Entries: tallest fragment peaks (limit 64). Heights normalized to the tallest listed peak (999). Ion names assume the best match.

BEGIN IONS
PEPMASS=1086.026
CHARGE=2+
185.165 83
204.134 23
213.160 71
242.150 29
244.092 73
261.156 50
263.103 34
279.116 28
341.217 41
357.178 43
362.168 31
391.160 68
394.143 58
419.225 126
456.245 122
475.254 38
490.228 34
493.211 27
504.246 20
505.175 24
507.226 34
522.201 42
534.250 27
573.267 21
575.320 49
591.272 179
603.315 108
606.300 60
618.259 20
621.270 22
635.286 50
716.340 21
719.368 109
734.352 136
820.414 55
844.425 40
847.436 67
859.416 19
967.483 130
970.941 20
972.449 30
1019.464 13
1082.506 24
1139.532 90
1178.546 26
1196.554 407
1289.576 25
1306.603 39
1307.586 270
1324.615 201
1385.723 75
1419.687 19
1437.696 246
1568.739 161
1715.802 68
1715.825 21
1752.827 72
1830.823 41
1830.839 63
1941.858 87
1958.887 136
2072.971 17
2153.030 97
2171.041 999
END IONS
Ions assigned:
y2: 204.134
y3: 261.156
y5: 419.225
y6: 534.250
y7: 591.272
y8: 719.368
y9: 820.414
y10: 967.483
y11: 1082.506
y12: 1139.532
y13: 1196.554
y14: 1324.615
y15: 1437.696
y16: 1568.739
y17: 1715.802
y18: 1830.839
y19: 1958.887
b2: 213.160
b3: 341.217
b4: 456.245
b5: 603.315
b6: 734.352
b7: 847.436
b16: 1752.827
y7-H2O: 573.267
y13-H2O: 1178.546
y14-H2O: 1306.603
y14-NH3: 1307.586
y15-H2O: 1419.687
y19-NH3: 1941.858
y19-H2O++: 970.941
b6-H2O: 716.340
a2: 185.165
a5: 575.320
precursor: 2171.041
internal-IQ: 242.150
internal-QD: 244.092
internal-DF: 263.103
internal-FM: 279.116
internal-IQD: 357.178
internal-QDF: 391.160
internal-DFM: 394.143
internal-IQDF: 504.246
internal-DFMI: 507.226
internal-QDFM: 522.201
Possible sequences:
  VIQDFMIQGGDFTKGDGTGGK [firm, 99%]
Mods: none
Molecular formula: C94H147N25O32S
Matched intensity: 88%
Cleavages seen: 17 of 20
Source protein: Peptidyl-prolyl cis-trans isomerase (NEMVEDRAFT_v1g191841, A7SNV5)
Residues: 79-99
Species: Nematostella vectensis
Order not fixed by the main ion series: V1-I2, G17-T18, G20-K21

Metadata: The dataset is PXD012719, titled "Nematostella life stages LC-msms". Sample source (organism): Nematostella vectensis. Enzymatic digestion was performed using trypsin. The mass spectrometer was Q Exactive. These are deconvoluted peaks, so an ion of higher charge, the precursor included, can appear at its 1+ m/z.